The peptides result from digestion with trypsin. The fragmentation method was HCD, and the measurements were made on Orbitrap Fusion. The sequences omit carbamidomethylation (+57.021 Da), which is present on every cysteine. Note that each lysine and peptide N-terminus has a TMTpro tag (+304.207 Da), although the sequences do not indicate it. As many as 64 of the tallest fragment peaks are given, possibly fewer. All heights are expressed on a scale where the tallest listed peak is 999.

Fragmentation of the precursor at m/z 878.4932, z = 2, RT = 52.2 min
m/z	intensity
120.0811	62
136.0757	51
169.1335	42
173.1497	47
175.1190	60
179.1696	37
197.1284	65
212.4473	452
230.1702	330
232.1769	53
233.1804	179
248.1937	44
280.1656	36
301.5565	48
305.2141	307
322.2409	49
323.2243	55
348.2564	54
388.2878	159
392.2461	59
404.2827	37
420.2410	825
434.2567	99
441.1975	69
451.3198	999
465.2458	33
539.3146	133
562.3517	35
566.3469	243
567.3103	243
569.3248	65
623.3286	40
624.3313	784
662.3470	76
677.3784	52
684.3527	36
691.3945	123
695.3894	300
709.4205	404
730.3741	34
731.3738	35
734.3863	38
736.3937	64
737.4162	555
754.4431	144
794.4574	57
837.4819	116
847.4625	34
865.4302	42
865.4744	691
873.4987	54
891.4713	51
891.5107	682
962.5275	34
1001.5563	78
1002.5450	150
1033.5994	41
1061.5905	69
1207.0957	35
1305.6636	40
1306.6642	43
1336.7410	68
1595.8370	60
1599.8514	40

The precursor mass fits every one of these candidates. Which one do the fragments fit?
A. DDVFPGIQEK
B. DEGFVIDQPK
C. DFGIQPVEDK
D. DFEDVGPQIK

DFGIQPVEDK, option C. Count of matched b and y ions: 4 for A, 4 for B, 14 for C and 5 for D.

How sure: 99%
Ion assignments: 120.08 is Imm-F; 169.13 is internal-PV-28; 197.13 is internal-PV; 305.21 is whole tag; 392.25 is a1; 420.24 is b1; 441.20 is internal-PVED; 451.32 is y1; 539.31 is a2; 566.35 is y2; 567.31 is b2; 624.33 is b3; 677.38 is y3-18; 695.39 is y3; 709.42 is a4; 737.42 is b4; 794.46 is y4; 837.48 is a5; 847.46 is b5-18; 865.47 is b5; 873.50 is y5-18; 891.51 is y5; 962.53 is b6; 1001.56 is y6-18; 1002.55 is y6-17; 1033.60 is a7; 1061.59 is b7; 1305.66 is b9; 1306.66 is b9 13C; 1336.74 is y9